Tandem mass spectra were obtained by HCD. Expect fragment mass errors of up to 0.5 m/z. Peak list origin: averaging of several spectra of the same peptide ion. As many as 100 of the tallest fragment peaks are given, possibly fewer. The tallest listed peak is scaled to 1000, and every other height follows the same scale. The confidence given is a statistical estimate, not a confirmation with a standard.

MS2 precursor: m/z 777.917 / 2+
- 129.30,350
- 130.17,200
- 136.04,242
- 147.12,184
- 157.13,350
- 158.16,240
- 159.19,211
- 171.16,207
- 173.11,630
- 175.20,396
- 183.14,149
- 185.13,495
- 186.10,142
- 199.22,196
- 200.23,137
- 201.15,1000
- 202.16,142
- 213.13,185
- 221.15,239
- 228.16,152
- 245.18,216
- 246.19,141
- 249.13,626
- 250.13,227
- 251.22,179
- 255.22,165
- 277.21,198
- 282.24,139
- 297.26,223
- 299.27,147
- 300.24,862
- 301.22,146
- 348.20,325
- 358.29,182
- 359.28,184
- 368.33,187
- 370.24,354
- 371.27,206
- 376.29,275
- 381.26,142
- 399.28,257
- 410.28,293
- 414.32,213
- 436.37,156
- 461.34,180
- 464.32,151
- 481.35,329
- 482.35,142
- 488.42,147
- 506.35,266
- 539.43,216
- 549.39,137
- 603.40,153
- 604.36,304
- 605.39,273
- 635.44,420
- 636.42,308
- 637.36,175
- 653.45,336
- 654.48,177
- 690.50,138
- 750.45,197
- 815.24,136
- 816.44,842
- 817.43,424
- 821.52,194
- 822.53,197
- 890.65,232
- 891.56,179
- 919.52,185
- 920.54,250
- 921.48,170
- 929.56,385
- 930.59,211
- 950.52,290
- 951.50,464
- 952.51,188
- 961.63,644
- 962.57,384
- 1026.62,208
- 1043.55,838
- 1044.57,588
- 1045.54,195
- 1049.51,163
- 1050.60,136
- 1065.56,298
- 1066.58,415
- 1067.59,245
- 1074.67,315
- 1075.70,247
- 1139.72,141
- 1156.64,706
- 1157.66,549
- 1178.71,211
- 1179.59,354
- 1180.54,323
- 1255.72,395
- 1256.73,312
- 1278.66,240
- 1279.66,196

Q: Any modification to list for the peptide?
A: No reportable modification.

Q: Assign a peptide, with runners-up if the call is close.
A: SLVVLNLYNYGSGR [0.99]

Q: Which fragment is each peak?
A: {"y_1+": 175.20, "y_4+": 376.29, "y_5+": 539.43, "y_6+": 653.45, "y_7+": 816.44, "y_8+": 929.56, "y_9+": 1043.55, "y_10+": 1156.64, "y_11+": 1255.72, "b_2+": 201.15, "b_3+": 300.24, "b_4+": 399.28, "b_10+": 1179.59, "y_1-H2O+": 157.13, "y_4-H2O+": 358.29, "b_2-H2O+": 183.14, "b_3-H2O+": 282.24, "b_4-H2O+": 381.26, "a_2+": 173.11, "imm Y": 136.04, "y_6+ iso1": 654.48, "y_7+ iso1": 817.43, "y_8+ iso1": 930.59, "y_9+ iso1": 1044.57, "y_10+ iso1": 1157.66, "b_10+ iso1": 1180.54, "y_11+ iso1": 1256.73}

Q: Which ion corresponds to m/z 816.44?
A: Peak m/z 816.44 -> y_7+: the last 7 residues (YNYGSGR), charge 1+.

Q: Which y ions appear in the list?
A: y1, y4, y5, y6, y7, y8, y9, y10 and y11.